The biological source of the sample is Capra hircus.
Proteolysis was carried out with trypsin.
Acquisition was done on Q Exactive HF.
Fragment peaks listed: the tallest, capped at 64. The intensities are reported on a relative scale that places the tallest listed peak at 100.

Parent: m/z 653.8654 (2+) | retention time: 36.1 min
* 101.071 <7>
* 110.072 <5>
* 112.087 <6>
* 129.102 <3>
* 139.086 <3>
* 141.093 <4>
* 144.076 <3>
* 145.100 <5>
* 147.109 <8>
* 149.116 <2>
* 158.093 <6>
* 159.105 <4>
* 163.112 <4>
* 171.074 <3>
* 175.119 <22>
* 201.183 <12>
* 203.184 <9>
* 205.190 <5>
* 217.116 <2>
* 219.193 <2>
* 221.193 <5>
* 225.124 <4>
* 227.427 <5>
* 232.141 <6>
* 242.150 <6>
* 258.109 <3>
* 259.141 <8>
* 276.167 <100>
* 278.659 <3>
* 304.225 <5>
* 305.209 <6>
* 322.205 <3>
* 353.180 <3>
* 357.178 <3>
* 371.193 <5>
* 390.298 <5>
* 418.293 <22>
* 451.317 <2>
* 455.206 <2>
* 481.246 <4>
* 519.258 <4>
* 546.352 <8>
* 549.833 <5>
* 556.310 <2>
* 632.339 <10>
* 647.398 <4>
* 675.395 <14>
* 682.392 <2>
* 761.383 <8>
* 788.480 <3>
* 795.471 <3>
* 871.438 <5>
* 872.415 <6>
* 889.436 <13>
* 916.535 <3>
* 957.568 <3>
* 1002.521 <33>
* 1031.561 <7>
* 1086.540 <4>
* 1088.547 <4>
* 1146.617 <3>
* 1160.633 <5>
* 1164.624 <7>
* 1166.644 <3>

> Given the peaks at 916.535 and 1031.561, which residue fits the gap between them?
The match is aspartate (D): gap 115.026, residue mass 115.027.

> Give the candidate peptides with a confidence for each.
(+304.21)-LQELQDTR (prob. 0.99)

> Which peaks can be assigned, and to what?
101.07 [imm(Q)] | 112.09 [imm(R-NH3)] | 158.09 [y1-NH3] | 175.12 [y1] | 242.15 [LQ internal] | 258.11 [QE internal] | 259.14 [y2-NH3] | 276.17 [y2] | 305.21 [whole tag] | 353.18 [QEL-H2O internal] | 357.18 [LQD internal] | 371.19 [QEL internal] | 390.30 [a1] | 418.29 [b1] | 519.26 [y4] | 546.35 [b2] | 632.34 [y5] | 647.40 [a3] | 675.40 [b3] | 761.38 [y6] | 788.48 [b4] | 871.44 [y7-H2O] | 872.42 [y7-NH3] | 889.44 [y7] | 916.54 [b5] | 1031.56 [b6]

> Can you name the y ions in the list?
y1, y2, y4, y5, y6 and y7.